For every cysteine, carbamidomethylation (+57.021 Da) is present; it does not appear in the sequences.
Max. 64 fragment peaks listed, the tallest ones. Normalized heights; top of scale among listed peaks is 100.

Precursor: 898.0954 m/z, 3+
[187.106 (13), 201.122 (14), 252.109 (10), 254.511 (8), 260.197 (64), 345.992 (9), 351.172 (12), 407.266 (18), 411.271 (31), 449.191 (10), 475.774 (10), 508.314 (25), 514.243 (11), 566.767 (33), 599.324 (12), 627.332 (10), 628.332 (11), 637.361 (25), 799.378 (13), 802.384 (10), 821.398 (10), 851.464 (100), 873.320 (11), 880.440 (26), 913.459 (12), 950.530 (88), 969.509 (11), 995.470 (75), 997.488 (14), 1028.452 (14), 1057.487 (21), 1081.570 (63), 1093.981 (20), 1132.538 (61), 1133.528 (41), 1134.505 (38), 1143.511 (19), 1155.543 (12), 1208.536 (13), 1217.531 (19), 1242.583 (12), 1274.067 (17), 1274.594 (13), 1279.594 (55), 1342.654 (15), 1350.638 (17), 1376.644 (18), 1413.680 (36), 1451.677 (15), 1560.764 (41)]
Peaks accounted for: 260.197 = y2, 407.266 = y3, 508.314 = y4, 880.440 = y7, 995.470 = y8, 1132.538 = y9, 566.767 = y9(2+), 1279.594 = y10, 1350.638 = y11, 1451.677 = y12, 411.271 = b3, 637.361 = b5, 851.464 = b7, 950.530 = b8, 475.774 = b8(2+), 1081.570 = b9, 1342.654 = b11, 1413.680 = b12, 1560.764 = b13, 1143.511 = b19(2+), 1134.505 = b19-18(2+), 1208.536 = b20-17(2+)
Possible peptides:
  [Acetyl]-LVRPEVDVMCTAFHDNEETFLK | 0.65
  something else | 0.35
Neutral mass: 2691.264 Da

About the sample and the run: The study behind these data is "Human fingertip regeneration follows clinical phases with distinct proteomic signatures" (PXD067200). The sample was prepared from Homo sapiens. Experimental condition: material: wound fluid; clinical group: fingertip amputation wound; treatment: silicone finger cap. The proteins were cleaved with trypsin. Mass spectrometer used: Q Exactive HF.